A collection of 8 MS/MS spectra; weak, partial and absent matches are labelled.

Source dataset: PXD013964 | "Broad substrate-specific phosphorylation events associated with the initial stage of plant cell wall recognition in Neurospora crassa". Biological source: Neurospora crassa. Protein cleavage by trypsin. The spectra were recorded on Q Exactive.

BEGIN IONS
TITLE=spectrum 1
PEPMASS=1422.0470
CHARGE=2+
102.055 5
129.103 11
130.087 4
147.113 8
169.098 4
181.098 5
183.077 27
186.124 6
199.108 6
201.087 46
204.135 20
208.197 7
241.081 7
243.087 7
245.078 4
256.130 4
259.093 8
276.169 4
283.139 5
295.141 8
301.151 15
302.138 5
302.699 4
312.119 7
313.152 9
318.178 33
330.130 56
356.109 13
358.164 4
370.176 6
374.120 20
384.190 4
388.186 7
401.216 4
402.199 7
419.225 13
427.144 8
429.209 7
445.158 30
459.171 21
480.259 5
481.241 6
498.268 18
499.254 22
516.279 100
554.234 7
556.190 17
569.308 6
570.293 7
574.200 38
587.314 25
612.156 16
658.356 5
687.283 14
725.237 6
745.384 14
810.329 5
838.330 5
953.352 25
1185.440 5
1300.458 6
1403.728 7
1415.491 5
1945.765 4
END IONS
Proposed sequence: S[Phospho]AEEDLIDYS[Phospho]DDELNNDSAAPTNGK
Confidence: 0.80
Lower-ranked matches: S[Phospho]AEEDLIDY[Phospho]SDDELNNDSAAPTNGK (0.20)
These differ only in where the modification sits.
From protein: ATP-dependent RNA helicase SUB2 (NCU09076, Q7RW10)
Matched peaks for the leading candidate: 147.11 (y1), 204.14 (y2), 318.18 (y3), 419.23 (y4), 516.28 (y5), 587.31 (y6), 658.36 (y7), 745.38 (y8), 612.16 (b5), 725.24 (b6), 838.33 (b7), 953.35 (b8), 129.10 (y1-H2O), 130.09 (y1-NH3), 186.12 (y2-H2O), 301.15 (y3-NH3), 401.22 (y4-H2O), 402.20 (y4-NH3), 498.27 (y5-H2O), 499.25 (y5-NH3), 569.31 (y6-H2O), 570.29 (y6-NH3), 1185.44 (b10-H3PO4), 1300.46 (b11-H3PO4), 1415.49 (b12-H3PO4), 810.33 (a7), 169.10 (AP internal), 181.10 (PT-H2O internal), 183.08 (AE-H2O internal), 199.11 (PT internal), 201.09 (AE internal), 241.08 (EE-H2O internal), 245.08 (ED internal), 259.09 (EE internal), 295.14 (PTN-H2O internal), 312.12 (AEE-H2O internal), 313.15 (PTN internal), 330.13 (AEE internal), 356.11 (EED-H2O internal), 358.16 (EDL internal), 370.18 (PTNG internal), 374.12 (EED internal), 384.19 (APTN internal), 445.16 (AEED internal), 102.06 (imm. E)

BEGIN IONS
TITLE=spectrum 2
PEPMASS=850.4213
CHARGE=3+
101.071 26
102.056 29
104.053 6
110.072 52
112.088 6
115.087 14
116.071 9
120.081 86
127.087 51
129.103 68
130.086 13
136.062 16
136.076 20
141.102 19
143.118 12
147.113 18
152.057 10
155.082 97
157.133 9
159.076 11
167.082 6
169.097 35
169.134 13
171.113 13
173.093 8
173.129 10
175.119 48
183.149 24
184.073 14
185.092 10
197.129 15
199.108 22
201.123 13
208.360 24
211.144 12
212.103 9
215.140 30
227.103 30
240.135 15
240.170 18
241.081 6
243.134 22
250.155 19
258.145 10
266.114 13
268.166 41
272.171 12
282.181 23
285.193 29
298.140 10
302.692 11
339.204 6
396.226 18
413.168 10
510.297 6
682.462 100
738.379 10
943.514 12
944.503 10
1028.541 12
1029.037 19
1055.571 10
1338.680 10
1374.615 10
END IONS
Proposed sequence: GPLQPALLDAHS[Phospho]DVEEDPLALLR
Confidence: 0.90
Formula: C109H178N29O39P | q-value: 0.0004 | From protein: ATP-dependent RNA helicase dbp-4 (dbp-4, Q7RZ35)
Matched peaks: 175.12 (y1), 682.46 (y6), 1055.57 (y9), 155.08 (b2), 268.17 (b3), 396.23 (b4), 1338.68 (y12-H3PO4), 738.38 (y13-H3PO4++), 944.50 (y17-H3PO4++), 1028.54 (y19-H3PO4++), 250.16 (b3-H2O), 127.09 (a2), 240.17 (a3), 282.18 (PAL internal), 339.20 (PLQ internal), 510.30 (PALLD internal), 101.07 (imm. Q), 102.06 (imm. E), 110.07 (imm. H), 112.09 (imm. R-NH3), 1029.04 (y19-H3PO4++ isotope)

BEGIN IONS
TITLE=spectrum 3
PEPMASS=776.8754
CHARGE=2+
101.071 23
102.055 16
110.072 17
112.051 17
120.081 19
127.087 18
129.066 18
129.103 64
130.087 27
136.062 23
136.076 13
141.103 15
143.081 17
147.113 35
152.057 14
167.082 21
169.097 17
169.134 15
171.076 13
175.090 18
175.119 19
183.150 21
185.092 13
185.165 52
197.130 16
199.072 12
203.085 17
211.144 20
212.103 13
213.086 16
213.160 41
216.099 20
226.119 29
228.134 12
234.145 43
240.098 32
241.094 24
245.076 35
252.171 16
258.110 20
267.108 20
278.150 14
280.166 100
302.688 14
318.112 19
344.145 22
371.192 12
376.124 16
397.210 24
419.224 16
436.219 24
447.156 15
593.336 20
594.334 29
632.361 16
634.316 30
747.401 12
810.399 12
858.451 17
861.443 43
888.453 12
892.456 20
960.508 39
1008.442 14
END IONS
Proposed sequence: NTS[Phospho]PLVNLSQNASK
Confidence: 0.98
Formula: C61H106N19O26P | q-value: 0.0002 | From protein: DNA mismatch repair protein msh-3 (msh-3, Q7SD11)
Matched peaks: 147.11 (y1), 234.15 (y2), 419.22 (y4), 634.32 (y6), 747.40 (y7), 861.44 (y8), 960.51 (y9), 216.10 (b2), 129.10 (y1-H2O), 130.09 (y1-NH3), 199.07 (b2-NH3), 101.07 (imm. Q)

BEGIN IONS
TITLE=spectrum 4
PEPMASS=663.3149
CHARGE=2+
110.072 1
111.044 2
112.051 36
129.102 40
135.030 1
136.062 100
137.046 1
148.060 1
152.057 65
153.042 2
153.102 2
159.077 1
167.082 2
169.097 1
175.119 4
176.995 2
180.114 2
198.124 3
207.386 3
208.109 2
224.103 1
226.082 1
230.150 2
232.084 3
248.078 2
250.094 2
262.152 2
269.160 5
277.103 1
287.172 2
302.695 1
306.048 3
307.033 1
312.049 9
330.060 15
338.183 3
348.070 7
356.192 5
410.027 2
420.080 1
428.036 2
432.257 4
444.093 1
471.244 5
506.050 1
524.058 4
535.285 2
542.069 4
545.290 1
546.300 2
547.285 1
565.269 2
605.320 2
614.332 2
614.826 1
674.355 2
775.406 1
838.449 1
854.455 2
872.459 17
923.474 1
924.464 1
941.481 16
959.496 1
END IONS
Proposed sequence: GTKS[Phospho]PTQNGLSR
Confidence: 0.99
Formula: C50H89N18O22P | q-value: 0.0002 | From protein: Acetyl-coenzyme A transporter 1 (NCU09101, Q7SFP9)
Matched peaks: 175.12 (y1), 262.15 (y2), 432.26 (y4), 546.30 (y5), 674.36 (y6), 775.41 (y7), 872.46 (y8), 159.08 (b2), 287.17 (b3), 854.46 (y8-H2O), 941.48 (y9-H3PO4), 471.24 (y9-H3PO4++), 269.16 (b3-H2O), 356.19 (b4-H3PO4), 614.33 (prec-H3PO4++)

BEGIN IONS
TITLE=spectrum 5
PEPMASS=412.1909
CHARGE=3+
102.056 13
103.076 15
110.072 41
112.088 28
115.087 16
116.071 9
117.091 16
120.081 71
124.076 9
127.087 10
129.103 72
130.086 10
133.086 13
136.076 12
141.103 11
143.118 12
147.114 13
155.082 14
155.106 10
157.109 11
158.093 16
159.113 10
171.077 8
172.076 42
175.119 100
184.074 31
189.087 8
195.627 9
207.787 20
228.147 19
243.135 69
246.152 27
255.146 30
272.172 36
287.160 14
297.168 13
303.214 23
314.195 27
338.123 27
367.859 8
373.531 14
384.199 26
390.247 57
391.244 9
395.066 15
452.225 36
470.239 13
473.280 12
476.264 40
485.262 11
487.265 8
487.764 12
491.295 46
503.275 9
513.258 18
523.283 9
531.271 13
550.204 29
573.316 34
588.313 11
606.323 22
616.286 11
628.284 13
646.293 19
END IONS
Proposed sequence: RAS[Phospho]SFDTSKR
Confidence: 0.90
Lower-ranked matches: RASS[Phospho]FDTSKR (0.05)
These differ only in where the modification sits.
Formula: C47H80N17O20P | From protein: Serine/threonine protein kinase (ptk-2, Q7SDZ6)
Matched peaks for the leading candidate: 175.12 (y1), 303.21 (y2), 390.25 (y3), 195.63 (y3++), 491.30 (y4), 246.15 (y4++), 606.32 (y5), 228.15 (b2), 157.11 (y1-H2O), 158.09 (y1-NH3), 473.28 (y4-H2O), 588.31 (y5-H2O), 297.17 (b3-H3PO4), 384.20 (b4-H3PO4), 531.27 (b5-H3PO4), 646.29 (b6-H3PO4), 112.09 (imm. R-NH3), 120.08 (imm. F)

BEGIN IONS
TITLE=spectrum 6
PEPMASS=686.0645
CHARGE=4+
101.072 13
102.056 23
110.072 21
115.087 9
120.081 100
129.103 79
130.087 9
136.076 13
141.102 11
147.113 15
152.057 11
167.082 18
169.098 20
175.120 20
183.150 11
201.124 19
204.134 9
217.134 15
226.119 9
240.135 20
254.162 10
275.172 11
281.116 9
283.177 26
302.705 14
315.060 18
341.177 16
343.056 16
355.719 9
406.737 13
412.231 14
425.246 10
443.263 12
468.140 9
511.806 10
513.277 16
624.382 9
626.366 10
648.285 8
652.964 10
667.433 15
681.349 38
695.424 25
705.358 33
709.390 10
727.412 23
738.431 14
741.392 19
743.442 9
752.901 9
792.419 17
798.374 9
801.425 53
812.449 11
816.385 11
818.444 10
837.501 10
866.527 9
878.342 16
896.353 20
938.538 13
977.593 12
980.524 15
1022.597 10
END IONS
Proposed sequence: KNTVFDLEGS[Phospho]DDEQEQVTLTHAGK
Confidence: 0.85
Formula: C112H178N31O47P | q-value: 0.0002 | From protein: rRNA maturation protein (NCU07393, Q7S1M1)
Matched peaks: 147.11 (y1), 204.13 (y2), 275.17 (y3), 412.23 (y4), 513.28 (y5), 626.37 (y6), 727.41 (y7), 443.26 (b4), 705.36 (b6), 818.44 (b7), 129.10 (y1-H2O), 130.09 (y1-NH3), 226.12 (b2-NH3), 101.07 (imm. Q), 102.06 (imm. E), 110.07 (imm. H), 120.08 (imm. F)

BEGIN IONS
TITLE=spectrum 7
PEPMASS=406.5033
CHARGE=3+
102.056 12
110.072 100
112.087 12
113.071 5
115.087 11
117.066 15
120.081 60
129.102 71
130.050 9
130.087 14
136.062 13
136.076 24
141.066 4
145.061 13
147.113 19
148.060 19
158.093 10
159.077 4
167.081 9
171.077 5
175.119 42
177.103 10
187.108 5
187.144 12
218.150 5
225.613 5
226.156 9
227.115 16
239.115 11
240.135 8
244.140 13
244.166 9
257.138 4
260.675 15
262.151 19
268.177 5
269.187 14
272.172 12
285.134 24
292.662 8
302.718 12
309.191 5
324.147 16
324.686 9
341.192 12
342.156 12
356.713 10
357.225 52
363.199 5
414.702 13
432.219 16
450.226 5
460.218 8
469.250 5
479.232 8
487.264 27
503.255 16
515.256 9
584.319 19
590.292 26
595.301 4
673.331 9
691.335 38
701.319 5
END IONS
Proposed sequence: SGFHTSAS[Phospho]TSR
Confidence: 0.70
Lower-ranked matches: SGFHTS[Phospho]ASTSR (0.20)
These differ only in where the modification sits.
From protein: Protein phosphatase type 1 complex subunit Hex2/Reg1 (NCU09310, V5IQL7)
Matched peaks for the leading candidate: 175.12 (y1), 262.15 (y2), 363.20 (y3), 145.06 (b2), 158.09 (y1-NH3), 244.14 (y2-H2O), 432.22 (y4-H3PO4), 503.26 (y5-H3PO4), 590.29 (y6-H3PO4), 691.34 (y7-H3PO4), 414.70 (y8-H3PO4++), 117.07 (a2), 342.16 (GFH internal), 110.07 (imm. H), 112.09 (imm. R-NH3), 120.08 (imm. F)

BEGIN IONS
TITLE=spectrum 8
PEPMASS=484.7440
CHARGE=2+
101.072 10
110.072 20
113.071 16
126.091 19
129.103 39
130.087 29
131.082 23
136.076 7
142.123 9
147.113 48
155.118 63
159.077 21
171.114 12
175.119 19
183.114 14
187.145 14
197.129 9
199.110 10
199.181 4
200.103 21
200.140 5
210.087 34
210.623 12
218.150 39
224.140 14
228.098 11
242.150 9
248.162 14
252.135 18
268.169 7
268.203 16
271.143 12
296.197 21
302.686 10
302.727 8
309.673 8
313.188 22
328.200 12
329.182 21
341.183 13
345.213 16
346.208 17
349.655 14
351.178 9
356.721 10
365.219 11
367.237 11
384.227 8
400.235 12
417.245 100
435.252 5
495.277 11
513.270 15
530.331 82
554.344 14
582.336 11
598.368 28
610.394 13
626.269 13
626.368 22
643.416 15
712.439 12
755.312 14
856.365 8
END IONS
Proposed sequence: ASS[Phospho]LIAQAK
Confidence: 0.98
Formula: C38H70N11O16P | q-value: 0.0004 | From protein: Protein phosphatase 2C isoform beta (NCU00434, Q7RXS5)
Matched peaks: 147.11 (y1), 218.15 (y2), 346.21 (y3), 417.25 (y4), 530.33 (y5), 643.42 (y6), 159.08 (b2), 129.10 (y1-H2O), 130.09 (y1-NH3), 200.14 (y2-H2O), 328.20 (y3-H2O), 329.18 (y3-NH3), 712.44 (y7-H3PO4), 356.72 (y7-H3PO4++), 400.24 (y8-H3PO4++), 228.10 (b3-H3PO4), 341.18 (b4-H3PO4), 131.08 (a2), 271.14 (AQA internal), 313.19 (IAQ internal), 384.23 (IAQA internal), 101.07 (imm. Q)